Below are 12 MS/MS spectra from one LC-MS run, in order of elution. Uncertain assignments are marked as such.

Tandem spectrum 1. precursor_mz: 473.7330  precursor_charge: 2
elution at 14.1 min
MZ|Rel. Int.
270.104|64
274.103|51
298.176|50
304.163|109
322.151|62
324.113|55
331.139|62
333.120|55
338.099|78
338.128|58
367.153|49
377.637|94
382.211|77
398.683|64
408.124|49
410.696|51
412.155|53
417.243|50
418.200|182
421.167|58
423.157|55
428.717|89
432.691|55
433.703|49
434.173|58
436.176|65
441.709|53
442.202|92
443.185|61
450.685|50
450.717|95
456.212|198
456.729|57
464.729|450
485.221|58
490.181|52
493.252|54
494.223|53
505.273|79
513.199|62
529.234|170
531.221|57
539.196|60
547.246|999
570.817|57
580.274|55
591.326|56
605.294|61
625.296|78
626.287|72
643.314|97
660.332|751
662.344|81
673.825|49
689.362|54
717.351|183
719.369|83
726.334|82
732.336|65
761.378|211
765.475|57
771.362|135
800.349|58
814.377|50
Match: no confident match

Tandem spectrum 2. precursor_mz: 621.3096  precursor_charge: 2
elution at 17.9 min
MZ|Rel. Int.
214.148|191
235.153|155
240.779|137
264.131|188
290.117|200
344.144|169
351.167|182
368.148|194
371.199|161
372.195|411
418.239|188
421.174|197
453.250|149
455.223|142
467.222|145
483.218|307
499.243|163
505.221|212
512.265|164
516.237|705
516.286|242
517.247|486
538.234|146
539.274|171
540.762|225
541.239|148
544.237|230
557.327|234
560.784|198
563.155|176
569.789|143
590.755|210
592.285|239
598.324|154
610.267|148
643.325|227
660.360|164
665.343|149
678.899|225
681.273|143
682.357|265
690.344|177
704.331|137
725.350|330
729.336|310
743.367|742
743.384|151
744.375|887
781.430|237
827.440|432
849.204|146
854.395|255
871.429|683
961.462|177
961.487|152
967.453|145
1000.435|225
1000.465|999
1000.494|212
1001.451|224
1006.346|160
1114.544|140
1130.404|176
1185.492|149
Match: no confident match

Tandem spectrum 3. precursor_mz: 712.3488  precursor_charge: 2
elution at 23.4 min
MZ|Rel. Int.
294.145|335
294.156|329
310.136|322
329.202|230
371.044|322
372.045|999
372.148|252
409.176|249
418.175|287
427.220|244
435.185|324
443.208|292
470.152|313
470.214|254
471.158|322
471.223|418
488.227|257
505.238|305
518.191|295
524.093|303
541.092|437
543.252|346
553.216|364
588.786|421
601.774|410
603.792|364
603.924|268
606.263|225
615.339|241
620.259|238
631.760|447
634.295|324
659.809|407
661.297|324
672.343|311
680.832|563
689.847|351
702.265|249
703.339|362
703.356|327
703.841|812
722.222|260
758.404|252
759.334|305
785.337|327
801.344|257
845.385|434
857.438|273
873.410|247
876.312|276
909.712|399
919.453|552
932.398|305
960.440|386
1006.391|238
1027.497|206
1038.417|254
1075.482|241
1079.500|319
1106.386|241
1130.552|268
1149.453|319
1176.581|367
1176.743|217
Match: unknown

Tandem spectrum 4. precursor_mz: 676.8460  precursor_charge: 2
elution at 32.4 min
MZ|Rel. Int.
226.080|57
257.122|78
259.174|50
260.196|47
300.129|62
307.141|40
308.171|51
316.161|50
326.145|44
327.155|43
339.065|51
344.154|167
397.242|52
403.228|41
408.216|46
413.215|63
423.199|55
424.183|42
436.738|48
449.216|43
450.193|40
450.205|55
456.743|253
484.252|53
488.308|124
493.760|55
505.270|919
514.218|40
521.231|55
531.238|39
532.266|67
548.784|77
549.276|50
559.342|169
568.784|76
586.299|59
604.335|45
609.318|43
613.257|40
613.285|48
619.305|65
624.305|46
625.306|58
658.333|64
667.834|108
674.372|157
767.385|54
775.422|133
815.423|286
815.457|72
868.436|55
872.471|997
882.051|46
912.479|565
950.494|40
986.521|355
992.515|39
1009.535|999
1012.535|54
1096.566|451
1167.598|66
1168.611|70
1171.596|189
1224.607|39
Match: (cam)-AGASPPPVSELDR, likely
Fragment ions: 1009.54 = y9+, 505.27 = y9++, 912.48 = y8+, 1096.57 = y10+, 815.42 = y7+, 456.74 = y8++, 344.15 = b4+, 667.83 = prec-H2O++, 257.12 = b3+, 548.78 = y10++, 532.27 = y4+, 1167.60 = y11+, 619.31 = y5+, 423.20 = b5-H2O+, 316.16 = a4+, 408.22 = y7++, 326.15 = b4-H2O+, 403.23 = y3+, 992.52 = y9-NH3+, 1224.61 = y12+

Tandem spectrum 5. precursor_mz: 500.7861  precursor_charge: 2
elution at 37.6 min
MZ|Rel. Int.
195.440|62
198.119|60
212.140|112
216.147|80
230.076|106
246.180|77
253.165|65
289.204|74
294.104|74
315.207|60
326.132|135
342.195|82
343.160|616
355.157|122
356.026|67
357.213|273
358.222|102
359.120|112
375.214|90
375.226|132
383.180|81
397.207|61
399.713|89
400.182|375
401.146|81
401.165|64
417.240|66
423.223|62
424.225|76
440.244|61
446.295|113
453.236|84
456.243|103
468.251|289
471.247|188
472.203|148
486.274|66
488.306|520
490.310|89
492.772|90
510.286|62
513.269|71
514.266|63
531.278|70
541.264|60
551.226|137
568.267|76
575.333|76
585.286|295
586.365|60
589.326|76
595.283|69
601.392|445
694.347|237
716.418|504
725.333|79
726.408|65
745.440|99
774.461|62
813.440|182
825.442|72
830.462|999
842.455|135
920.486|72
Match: (cam)-INDIIEVK, probable
Fragment ions: 830.46 = y7+, 343.16 = int. NDI, 488.31 = y4+, 716.42 = y6+, 601.39 = y5+, 400.18 = b3+, 357.21 = y3-H2O+, 471.25 = int. DIIE, 813.44 = y7-NH3+, 375.23 = y3+, 456.24 = int. NDII, 246.18 = y2+, 513.27 = b4+

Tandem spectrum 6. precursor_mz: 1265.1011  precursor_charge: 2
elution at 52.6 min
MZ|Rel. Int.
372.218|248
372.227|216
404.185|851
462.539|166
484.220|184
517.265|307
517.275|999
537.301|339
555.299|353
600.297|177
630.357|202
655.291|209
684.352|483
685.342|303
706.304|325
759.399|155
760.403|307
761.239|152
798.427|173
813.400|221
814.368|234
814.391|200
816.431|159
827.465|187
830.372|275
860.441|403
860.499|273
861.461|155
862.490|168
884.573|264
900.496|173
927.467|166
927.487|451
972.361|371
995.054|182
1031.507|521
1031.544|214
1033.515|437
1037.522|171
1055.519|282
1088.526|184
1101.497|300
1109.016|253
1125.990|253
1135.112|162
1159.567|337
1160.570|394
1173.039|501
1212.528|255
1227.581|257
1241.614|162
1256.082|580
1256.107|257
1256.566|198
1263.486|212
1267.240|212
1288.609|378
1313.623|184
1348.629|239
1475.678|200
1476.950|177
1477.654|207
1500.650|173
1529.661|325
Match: IAQLEEELEE(cam)EQGNTELINDR, likely
Fragment ions: 517.28 = y4+, 404.19 = y3+, 1031.51 = y9+, 1173.04 = y19++, 684.35 = b6+, 860.44 = y7+, 1160.57 = y10+ M+1, 1288.61 = y11+, 537.30 = b5-H2O+, 1159.57 = y10+, 1055.52 = b9+, 1256.11 = prec-H2O++, 1109.02 = y18++, 813.40 = b7+, 630.36 = y5+, 1256.57 = prec-NH3++, 1037.52 = b9-H2O+, 1241.61 = b10+, 759.40 = y6+

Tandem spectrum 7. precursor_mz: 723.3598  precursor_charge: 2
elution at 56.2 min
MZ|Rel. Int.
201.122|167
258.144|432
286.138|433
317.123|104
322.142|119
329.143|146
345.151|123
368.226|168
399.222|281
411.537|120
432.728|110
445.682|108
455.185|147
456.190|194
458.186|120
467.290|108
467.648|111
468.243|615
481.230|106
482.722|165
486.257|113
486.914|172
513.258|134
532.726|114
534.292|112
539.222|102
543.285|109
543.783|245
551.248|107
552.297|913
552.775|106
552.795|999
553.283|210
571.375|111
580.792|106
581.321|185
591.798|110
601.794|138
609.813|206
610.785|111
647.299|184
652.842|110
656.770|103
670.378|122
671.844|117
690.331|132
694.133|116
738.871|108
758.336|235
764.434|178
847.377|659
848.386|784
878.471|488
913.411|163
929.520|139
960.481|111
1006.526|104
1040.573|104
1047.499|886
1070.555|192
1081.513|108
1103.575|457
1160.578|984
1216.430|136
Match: (cam)-DIISIAEDEDLR, likely; or D(cam)IISIAEDEDLR, unlikely
Same sequence; the site is what is uncertain.
Fragment ions, taking the likeliest candidate: 1160.58 = y10+, 1047.50 = y9+, 847.38 = y7+, 468.24 = b4-H2O+, 286.14 = b2+, 258.14 = a2+, 399.22 = b3+, 758.34 = y6-H2O+, 581.32 = b5-H2O+, 647.30 = y5+, 670.38 = b6+, 486.26 = b4+, 580.79 = y10++

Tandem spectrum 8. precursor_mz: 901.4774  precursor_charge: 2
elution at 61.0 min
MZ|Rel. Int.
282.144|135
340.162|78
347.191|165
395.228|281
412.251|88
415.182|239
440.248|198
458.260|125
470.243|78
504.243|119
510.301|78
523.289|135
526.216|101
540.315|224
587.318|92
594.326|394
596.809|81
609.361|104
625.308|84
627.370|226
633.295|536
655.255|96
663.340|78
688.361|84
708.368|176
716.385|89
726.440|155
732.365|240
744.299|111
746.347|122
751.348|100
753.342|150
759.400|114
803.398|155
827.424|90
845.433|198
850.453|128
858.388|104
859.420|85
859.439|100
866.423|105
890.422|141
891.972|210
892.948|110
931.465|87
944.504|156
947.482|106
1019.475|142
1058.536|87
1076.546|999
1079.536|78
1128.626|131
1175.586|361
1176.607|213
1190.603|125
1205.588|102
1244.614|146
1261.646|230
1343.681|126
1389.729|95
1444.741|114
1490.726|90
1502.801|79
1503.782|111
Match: VLVDSLVEDDRTLQSL, likely
Fragment ions: 1175.59 = y10+, 627.37 = b6+, 347.19 = y3+, 726.44 = b7+, 947.48 = y8+, 609.36 = b6-H2O+, 827.42 = b15-NH3++, 1490.73 = y13+, 688.36 = y12++, 663.34 = b12-NH3++

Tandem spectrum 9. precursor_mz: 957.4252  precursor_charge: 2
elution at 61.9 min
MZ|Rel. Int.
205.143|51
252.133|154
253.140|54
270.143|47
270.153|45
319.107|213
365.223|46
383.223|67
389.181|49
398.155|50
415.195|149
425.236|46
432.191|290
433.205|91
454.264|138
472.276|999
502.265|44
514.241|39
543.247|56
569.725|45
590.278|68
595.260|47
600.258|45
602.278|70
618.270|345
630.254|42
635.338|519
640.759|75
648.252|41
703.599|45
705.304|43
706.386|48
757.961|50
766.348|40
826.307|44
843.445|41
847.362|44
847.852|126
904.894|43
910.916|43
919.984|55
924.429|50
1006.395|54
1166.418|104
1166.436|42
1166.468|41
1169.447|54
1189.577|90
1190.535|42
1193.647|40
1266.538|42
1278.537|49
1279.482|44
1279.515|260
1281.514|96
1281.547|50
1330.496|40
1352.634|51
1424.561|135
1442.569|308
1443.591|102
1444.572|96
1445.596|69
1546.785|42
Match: C(cam)SAIWSEDGC(cam)IYPATIA, confident
Fragment ions: 472.28 = y5+, 635.34 = y6+, 618.27 = b5+, 1442.57 = b12+, 432.19 = b4+, 1279.52 = b11+, 319.11 = b3+, 252.13 = int. PAT-H2O, 454.26 = y5-H2O+, 1424.56 = b12-H2O+, 1166.42 = b10+, 433.21 = int. YPAT, 590.28 = a5+, 1006.40 = b9+, 270.14 = int. PAT, 600.26 = b5-H2O+, 705.30 = b6+

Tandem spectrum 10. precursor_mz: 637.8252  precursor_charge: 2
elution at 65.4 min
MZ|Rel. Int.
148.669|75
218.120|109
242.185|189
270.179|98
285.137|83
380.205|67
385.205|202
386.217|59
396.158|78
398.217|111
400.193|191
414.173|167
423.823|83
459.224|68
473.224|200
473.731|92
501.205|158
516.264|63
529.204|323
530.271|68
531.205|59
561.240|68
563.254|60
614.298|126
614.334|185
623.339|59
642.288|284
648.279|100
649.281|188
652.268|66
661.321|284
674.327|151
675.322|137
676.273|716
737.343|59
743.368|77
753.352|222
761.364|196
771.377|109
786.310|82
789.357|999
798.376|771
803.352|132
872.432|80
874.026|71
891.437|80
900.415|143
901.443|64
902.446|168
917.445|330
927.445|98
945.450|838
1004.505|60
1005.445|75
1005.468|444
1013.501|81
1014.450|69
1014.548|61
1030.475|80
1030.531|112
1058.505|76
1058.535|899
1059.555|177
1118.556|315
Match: not identified

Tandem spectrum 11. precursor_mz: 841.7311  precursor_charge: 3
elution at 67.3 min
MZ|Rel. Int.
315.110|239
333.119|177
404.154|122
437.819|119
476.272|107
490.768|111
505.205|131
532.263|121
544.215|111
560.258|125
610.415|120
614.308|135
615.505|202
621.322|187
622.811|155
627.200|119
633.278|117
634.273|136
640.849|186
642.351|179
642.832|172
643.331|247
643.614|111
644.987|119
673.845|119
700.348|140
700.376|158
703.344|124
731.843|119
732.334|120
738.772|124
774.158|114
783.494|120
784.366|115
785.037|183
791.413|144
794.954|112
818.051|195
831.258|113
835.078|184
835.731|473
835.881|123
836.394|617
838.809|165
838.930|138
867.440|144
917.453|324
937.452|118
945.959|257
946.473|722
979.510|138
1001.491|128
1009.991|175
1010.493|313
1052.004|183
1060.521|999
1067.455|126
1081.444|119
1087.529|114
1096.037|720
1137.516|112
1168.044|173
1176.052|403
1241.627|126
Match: ATC(cam)ATQGTGLYDGLDWLSHELSK, probable
Fragment ions: 1060.52 = y19++, 1096.04 = y20++, 835.73 = prec-H2O+++, 1176.05 = y21++, 917.45 = y16++, 1010.49 = y18++ M+1, 945.96 = y17++, 643.33 = y11++ M+1, 315.11 = b3-H2O+, 818.05 = y22+++, 1052.00 = y19-NH3++, 333.12 = b3+, 1009.99 = y18++, 642.83 = y11++, 700.38 = y6+, 700.35 = y12++, 505.21 = b5+, 1001.49 = y18-NH3++, 404.15 = b4+, 937.45 = y17-NH3++, 633.28 = b6+, 784.37 = y21+++, 1087.53 = y20-NH3++, 476.27 = y4+

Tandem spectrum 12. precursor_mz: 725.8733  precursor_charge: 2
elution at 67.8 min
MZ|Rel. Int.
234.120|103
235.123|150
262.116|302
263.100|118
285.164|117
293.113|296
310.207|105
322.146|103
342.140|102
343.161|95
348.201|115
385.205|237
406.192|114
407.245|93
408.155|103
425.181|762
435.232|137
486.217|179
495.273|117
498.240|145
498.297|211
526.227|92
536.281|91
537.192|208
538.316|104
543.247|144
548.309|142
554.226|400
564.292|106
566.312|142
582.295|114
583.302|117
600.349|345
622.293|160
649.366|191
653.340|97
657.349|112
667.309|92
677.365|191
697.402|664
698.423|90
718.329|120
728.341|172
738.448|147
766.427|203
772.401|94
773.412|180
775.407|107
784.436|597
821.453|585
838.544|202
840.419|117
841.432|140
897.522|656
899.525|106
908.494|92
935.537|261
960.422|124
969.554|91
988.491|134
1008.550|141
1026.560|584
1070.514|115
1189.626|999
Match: NFYELSPHIFAL, confident
Fragment ions: 1189.63 = y10+, 425.18 = b3+, 697.40 = y6+, 897.52 = y8+, 784.44 = y7+, 1026.56 = y9+, 554.23 = b4+, 600.35 = y5+, 262.12 = b2+, 293.11 = int. YE, 537.19 = b4-NH3+, 766.43 = y7-H2O+, 486.22 = b8-NH3++, 566.31 = int. PHIFA, 1008.55 = y9-H2O+, 435.23 = int. LSPH, 495.27 = int. PHIF, 348.20 = int. PHI, 408.16 = b3-NH3+, 667.31 = b5+, 526.23 = a4+

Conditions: Sample organism: Homo sapiens. FreeStyle 293-F lysates; anti-FLAG (or streptavidin) enrichment on AssayMap Bravo; reduction, alkylation, trypsin/Lys-C digest; nanoElute C18 80 min gradient on timsTOF Pro, DDA-PASEF and DIA-PASEF; Mascot search and Skyline quantification. Recorded for this sample: strain: FreeStyle 293-F; material: cells; treatment: vehicle (DMSO); time: 10 min. Digestion: trypsin.